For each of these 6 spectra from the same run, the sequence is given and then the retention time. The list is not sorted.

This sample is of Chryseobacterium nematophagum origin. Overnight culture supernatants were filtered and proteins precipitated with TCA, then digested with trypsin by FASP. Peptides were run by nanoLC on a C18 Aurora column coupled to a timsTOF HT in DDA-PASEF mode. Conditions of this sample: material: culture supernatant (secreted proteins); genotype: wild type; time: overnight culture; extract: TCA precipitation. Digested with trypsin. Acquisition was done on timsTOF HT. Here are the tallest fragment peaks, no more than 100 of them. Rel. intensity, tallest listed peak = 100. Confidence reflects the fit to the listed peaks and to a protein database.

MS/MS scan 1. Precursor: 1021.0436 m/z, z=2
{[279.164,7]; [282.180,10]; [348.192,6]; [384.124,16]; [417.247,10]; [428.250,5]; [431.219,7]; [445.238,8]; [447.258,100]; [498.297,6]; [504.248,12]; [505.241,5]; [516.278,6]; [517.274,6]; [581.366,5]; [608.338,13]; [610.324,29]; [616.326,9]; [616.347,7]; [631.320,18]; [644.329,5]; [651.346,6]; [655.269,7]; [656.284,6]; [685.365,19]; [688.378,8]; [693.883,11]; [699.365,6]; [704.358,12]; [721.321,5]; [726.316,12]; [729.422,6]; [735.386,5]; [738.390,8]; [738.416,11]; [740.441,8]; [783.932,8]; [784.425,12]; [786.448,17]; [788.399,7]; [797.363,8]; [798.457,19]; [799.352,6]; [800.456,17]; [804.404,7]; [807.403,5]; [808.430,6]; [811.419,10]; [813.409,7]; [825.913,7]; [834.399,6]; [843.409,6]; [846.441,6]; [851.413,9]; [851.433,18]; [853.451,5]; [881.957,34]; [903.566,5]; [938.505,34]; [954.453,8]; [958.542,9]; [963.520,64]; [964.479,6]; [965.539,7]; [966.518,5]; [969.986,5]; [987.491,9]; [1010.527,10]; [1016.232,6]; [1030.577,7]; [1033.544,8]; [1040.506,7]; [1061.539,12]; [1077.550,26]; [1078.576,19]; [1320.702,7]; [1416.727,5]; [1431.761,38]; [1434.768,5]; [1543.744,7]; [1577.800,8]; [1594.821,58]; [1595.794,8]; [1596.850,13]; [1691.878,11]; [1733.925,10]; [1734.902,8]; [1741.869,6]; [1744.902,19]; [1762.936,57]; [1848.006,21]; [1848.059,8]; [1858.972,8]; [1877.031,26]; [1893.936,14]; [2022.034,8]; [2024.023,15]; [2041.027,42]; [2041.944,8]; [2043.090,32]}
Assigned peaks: 282.180 (internal PAI); 348.192 (b3); 447.258 (y4); 504.248 (internal LFNE); 517.274 (internal PQKY); 608.338 (b5); 610.324 (y5); 651.346 (y11-H2O(2+)); 685.365 (internal PQKYPA); 738.416 (y6); 834.399 (b7-NH3); 846.441 (b14(2+)); 851.433 (b7); 881.957 (b15(2+)); 938.505 (b16(2+)); 963.520 (y8); 1061.539 (b9-NH3); 1416.727 (y12-NH3); 1431.761 (b12); 1577.800 (b13-NH3); 1594.821 (b13); 1691.878 (b14); 1744.902 (b15-H2O); 1762.936 (b15); 1858.972 (b16-NH3)
Top candidate: IYALFNEINPQKYPAIF
Chance of being right: 99%
Not ruled out: none
Retention time: 62.7 min

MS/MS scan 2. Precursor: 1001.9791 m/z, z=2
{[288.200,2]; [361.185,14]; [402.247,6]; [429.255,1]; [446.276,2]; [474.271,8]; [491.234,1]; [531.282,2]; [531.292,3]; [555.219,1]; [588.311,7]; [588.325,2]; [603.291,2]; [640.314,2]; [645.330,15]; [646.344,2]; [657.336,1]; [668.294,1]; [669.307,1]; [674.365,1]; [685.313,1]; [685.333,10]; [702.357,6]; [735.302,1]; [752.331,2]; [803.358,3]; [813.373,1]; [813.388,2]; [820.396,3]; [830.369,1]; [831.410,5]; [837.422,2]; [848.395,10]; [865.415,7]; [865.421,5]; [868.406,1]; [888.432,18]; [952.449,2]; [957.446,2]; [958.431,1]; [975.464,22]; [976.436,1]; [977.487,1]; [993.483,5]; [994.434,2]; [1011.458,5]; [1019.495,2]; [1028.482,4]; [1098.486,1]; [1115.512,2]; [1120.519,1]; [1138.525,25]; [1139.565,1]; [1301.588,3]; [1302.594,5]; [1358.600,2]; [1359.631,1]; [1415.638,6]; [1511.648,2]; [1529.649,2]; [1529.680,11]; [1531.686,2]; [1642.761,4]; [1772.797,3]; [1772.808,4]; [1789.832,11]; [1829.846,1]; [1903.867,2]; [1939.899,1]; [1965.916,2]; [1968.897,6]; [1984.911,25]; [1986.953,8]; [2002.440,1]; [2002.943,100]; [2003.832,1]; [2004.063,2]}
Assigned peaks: 288.200 (y2); 361.185 (b3); 402.247 (y3); 446.276 (a4); 474.271 (b4); 531.292 (y4); 555.219 (internal NNYY); 588.311 (b5); 645.330 (y5); 674.365 (a6); 685.333 (b6-NH3); 702.357 (b6); 813.373 (y13-NH3(2+)); 831.410 (y6); 837.422 (a7); 848.395 (b7-NH3); 865.421 (b7); 888.432 (y7); 952.449 (y15(2+)); 957.446 (y8-H2O); 958.431 (y8-NH3); 975.464 (y8); 1011.458 (b8-NH3); 1028.482 (b8); 1098.486 (b9-NH3); 1115.512 (b9); 1120.519 (y9-H2O); 1138.525 (y9); 1301.588 (y10); 1358.600 (b11); 1415.638 (y11); 1511.648 (y12-H2O); 1529.680 (y12); 1642.761 (y13); 1772.808 (y14-NH3); 1789.832 (y14); 1903.867 (y15); 2002.943 (precursor)
Top candidate: VNFINNYYSGWNENIR
Chance of being right: 99%
Not ruled out: none
Retention time: 47.4 min

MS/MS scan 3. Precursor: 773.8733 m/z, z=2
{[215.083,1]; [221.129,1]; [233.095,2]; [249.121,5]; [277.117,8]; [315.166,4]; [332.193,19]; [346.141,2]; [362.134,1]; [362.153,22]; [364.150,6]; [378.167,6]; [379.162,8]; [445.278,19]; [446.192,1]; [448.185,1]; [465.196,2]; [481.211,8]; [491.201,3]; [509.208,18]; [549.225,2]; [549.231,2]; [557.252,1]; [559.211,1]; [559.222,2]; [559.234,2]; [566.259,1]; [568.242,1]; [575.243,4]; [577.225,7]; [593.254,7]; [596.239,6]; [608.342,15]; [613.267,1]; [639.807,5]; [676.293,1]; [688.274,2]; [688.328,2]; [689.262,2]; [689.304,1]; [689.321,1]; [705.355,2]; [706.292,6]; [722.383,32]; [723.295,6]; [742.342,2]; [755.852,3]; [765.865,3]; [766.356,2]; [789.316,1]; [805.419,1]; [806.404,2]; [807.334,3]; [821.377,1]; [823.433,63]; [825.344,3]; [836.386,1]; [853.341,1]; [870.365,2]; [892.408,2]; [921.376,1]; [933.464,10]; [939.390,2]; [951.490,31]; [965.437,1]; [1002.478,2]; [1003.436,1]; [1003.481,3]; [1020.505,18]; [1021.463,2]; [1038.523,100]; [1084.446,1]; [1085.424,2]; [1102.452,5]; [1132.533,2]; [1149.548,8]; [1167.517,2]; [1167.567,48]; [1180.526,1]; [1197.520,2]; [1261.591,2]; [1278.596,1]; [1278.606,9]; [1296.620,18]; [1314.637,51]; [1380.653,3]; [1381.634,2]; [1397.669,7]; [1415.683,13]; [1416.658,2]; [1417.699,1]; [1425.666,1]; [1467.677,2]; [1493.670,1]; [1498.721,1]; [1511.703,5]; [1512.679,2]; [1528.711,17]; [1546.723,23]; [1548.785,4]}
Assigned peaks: 215.083 (b2-H2O); 221.129 (internal TF-CO); 233.095 (b2); 249.121 (internal TF); 277.117 (internal FE); 315.166 (y3-NH3); 332.193 (y3); 346.141 (internal FES-H2O); 362.153 (b3-H2O); 364.150 (internal FES); 378.167 (internal TFE); 379.162 (internal TNY); 445.278 (y4); 446.192 (internal ESQT); 465.196 (internal TFES); 481.211 (a4); 491.201 (b4-H2O); 509.208 (b4); 568.242 (a5); 596.239 (b5); 608.342 (y5); 705.355 (y6-NH3); 706.292 (b6-H2O); 722.383 (y6); 805.419 (y7-H2O); 806.404 (y7-NH3); 807.334 (b7-H2O); 823.433 (y7); 825.344 (b7); 921.376 (b8-H2O); 939.390 (b8); 951.490 (y8); 1020.505 (y9-H2O); 1038.523 (y9); 1084.446 (b9-H2O); 1085.424 (b9-NH3); 1102.452 (b9); 1149.548 (y10-H2O); 1167.567 (y10); 1197.520 (b10-H2O); 1296.620 (y11-H2O); 1314.637 (y11); 1397.669 (y12-H2O); 1415.683 (y12); 1546.723 (precursor)
Top candidate: MTFESQTNYLNAK
Chance of being right: 99%
Not ruled out: none
Retention time: 34.3 min

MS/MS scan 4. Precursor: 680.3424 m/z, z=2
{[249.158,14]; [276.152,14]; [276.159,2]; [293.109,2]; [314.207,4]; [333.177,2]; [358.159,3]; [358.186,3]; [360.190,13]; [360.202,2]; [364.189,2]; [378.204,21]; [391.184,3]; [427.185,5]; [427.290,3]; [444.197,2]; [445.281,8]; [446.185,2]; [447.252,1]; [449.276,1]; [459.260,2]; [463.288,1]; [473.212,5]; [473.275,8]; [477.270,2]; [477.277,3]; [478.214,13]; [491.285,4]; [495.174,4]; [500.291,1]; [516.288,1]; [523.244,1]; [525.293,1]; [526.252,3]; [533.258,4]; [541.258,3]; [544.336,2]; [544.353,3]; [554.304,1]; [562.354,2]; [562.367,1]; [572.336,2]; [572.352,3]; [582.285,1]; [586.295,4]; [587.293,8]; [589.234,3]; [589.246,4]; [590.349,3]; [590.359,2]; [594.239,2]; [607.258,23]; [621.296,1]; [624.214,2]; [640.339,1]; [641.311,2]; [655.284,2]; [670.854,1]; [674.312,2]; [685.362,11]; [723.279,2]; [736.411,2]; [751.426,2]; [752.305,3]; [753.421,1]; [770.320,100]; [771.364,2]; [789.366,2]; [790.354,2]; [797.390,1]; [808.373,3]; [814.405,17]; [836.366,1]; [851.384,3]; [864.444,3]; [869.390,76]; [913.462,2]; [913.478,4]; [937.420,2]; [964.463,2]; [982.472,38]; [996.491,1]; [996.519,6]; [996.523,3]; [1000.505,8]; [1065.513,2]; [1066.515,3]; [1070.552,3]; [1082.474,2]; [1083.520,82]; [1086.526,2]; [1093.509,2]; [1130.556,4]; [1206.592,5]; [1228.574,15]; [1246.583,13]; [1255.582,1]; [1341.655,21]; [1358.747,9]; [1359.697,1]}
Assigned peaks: 249.158 (a2); 276.152 (y2); 314.207 (internal TLV); 360.190 (b3-H2O); 378.204 (b3); 391.184 (y3); 463.288 (a4); 473.275 (b4-H2O); 477.270 (internal YTLV); 478.214 (y4); 491.285 (b4); 495.174 (internal YESD); 533.258 (y9-H2O(2+)); 572.352 (b5-H2O); 589.246 (y5-H2O); 590.359 (b5); 607.258 (y5); 752.305 (y6-H2O); 753.421 (b6); 770.320 (y6); 851.384 (y7-H2O); 864.444 (b7-H2O); 869.390 (y7); 964.463 (y8-H2O); 982.472 (y8); 1065.513 (y9-H2O); 1066.515 (b9-H2O); 1083.520 (y9); 1228.574 (y10-H2O); 1246.583 (y10)
Top candidate: LYTLVYESDEK
Chance of being right: 99%
Not ruled out: none
Retention time: 35.7 min

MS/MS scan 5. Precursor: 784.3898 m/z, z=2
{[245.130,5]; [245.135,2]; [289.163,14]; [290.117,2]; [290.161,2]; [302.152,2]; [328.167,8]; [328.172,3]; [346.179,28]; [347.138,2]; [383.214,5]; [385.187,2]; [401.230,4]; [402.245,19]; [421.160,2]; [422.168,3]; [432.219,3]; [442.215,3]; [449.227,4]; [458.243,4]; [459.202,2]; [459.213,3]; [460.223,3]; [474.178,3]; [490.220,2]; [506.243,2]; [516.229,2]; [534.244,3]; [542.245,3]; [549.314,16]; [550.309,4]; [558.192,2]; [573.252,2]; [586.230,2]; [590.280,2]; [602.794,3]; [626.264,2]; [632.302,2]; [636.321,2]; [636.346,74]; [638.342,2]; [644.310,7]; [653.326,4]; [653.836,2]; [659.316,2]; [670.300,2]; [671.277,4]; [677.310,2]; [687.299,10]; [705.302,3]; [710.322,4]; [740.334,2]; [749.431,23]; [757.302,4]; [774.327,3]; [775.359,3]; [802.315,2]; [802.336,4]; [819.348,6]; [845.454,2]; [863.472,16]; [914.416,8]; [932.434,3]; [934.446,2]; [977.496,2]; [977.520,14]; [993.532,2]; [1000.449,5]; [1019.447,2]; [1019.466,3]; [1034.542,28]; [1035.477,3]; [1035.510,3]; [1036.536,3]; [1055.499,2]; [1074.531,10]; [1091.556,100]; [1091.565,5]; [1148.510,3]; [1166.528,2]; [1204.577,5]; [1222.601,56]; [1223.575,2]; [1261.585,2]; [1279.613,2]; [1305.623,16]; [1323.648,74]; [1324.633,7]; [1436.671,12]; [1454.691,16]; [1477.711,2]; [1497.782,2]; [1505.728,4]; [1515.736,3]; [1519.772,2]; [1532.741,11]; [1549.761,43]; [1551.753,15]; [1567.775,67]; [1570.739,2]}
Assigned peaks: 245.130 (b2); 289.163 (y3); 290.117 (internal TMG); 328.167 (b3-H2O); 346.179 (b3); 347.138 (internal TMGG); 402.245 (y4); 421.160 (internal MTMG); 459.213 (b4-H2O); 506.243 (a5); 516.229 (b5-H2O); 534.244 (b5); 549.314 (y5); 573.252 (b6-H2O); 602.794 (y12-H2O(2+)); 636.346 (y6); 653.326 (y13-H2O(2+)); 677.310 (a7); 687.299 (b7-H2O); 705.302 (b7); 749.431 (y7); 802.315 (b8-NH3); 819.348 (b8); 845.454 (y8-H2O); 863.472 (y8); 914.416 (b9-H2O); 932.434 (b9); 977.520 (y9); 1019.466 (b10); 1034.542 (y10); 1074.531 (y11-NH3); 1091.556 (y11); 1148.510 (b11-H2O); 1166.528 (b11); 1204.577 (y12-H2O); 1222.601 (y12); 1279.613 (b12); 1305.623 (y13-H2O); 1323.648 (y13); 1436.671 (y14-H2O); 1454.691 (y14); 1567.775 (precursor)
Top candidate: LMTMGGNNLSFIGGR
Chance of being right: 99%
Not ruled out: none
Retention time: 46.1 min

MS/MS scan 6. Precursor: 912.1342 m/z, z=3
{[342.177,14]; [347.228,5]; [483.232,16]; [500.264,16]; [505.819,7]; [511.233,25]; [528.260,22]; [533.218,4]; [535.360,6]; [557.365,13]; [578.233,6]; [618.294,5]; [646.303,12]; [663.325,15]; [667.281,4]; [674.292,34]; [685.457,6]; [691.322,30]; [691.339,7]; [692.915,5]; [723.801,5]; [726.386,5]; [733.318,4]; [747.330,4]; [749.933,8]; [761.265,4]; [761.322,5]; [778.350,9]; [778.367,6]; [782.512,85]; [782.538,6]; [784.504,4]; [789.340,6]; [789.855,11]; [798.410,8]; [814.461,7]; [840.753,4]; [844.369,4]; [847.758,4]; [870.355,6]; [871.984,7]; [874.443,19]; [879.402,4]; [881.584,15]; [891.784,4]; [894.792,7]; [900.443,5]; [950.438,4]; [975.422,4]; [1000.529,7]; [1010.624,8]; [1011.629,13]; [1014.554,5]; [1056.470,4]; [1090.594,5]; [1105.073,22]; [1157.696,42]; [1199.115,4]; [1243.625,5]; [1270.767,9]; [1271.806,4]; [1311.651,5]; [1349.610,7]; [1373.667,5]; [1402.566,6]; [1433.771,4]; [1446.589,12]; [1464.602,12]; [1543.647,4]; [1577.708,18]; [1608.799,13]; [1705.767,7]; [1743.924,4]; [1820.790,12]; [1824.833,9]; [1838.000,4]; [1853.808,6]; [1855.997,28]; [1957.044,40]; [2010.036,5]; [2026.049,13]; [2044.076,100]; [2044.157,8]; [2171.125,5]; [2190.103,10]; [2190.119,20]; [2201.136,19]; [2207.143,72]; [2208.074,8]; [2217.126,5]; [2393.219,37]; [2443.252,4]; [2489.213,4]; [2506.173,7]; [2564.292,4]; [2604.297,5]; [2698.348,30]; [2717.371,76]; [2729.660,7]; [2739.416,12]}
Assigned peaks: 342.177 (b4); 347.228 (y3); 500.264 (a5); 505.819 (y9(2+)); 511.233 (b5-NH3); 528.260 (b5); 535.360 (internal PKPLV); 557.365 (y5); 663.325 (a6); 674.292 (b6-NH3); 685.457 (y6); 691.322 (b6); 692.915 (y12(2+)); 749.933 (y13(2+)); 761.322 (b7-NH3); 778.350 (b7); 782.512 (y7); 814.461 (y14(2+)); 874.443 (y23(3+)); 879.402 (b8); 881.584 (y8); 975.422 (b9-H2O); 1010.624 (y9); 1157.696 (y10); 1270.767 (y11); 1446.589 (b13-H2O); 1464.602 (b13); 1577.708 (b14); 1838.000 (y16-H2O); 1853.808 (b16); 1855.997 (y16); 1957.044 (y17); 2026.049 (y18-H2O); 2044.076 (y18); 2190.103 (y19-NH3); 2207.143 (y19); 2393.219 (y20); 2489.213 (y21-H2O); 2564.292 (y22); 2604.297 (y23-NH3)
Top candidate: LGGNWYSTNNENNLFEVPKPLVTK
Chance of being right: 99%
Not ruled out: none
Retention time: 49.3 min